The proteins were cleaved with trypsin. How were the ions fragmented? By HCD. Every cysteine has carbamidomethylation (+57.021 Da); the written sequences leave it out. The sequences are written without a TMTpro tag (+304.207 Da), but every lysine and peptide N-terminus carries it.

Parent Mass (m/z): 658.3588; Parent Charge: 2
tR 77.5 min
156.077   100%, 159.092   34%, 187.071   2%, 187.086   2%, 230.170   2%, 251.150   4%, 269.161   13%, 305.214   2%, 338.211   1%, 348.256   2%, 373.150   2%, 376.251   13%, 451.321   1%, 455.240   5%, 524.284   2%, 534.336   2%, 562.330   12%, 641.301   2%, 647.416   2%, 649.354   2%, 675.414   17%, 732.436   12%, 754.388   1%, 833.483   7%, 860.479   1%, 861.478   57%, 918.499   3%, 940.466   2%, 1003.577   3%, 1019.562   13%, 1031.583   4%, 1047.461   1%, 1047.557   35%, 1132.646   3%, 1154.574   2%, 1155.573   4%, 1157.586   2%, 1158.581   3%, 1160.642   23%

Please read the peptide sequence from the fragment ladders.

Converting the precursor at m/z 658.3588 (2+) to neutral mass gives 1314.703 Da.

The y-ion series, read from the C-terminus, with a start of 19.018 (water plus a proton):
y1 156.077: +137.059 = H
y2 269.161: +113.084 = L/I
y3 455.240: +186.079 = W
y 641.301: +186.061 = possibly W, or A + D, or E + G
y 754.388: +113.087 = L/I
y 940.466: +186.078 = W
From the last y ion to the intact peptide (MH+): 375.24 = A with the terminal +304.21

b ladder, read from the N-terminal end, beginning with a proton (1.007):
b1 376.251: +375.244 = A with the terminal +304.21
b2 562.330: +186.079 = W
b3 675.414: +113.084 = L/I
b4 732.436: +57.022 = G
b5 861.478: +129.042 = E
b6 1047.557: +186.079 = W
b7 1160.642: +113.085 = L/I
Taking water and the last b ion from MH+ leaves 137.06 = H

The peptide that matches is AWLGEWLH, with a calculated mass of 1314.705 Da. The ladders do not distinguish L from I.

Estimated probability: 99%
Peaks accounted for: y1 at 156.077 | immonium W at 159.092 | int GE at 187.071 | y2-H2O at 251.150 | y2 at 269.161 | whole tag at 305.214 | a1 at 348.256 | int GEW at 373.150 | b1 at 376.251 | y3 at 455.240 | a2 at 534.336 | b2 at 562.330 | y5 at 641.301 | a3 at 647.416 | prec-H2O^2 at 649.354 | b3 at 675.414 | b4 at 732.436 | y6 at 754.388 | a5 at 833.483 | b5 at 861.478 | y7 at 940.466 | a6 at 1019.562 | b6 at 1047.557 | a7 at 1132.646 | b7 at 1160.642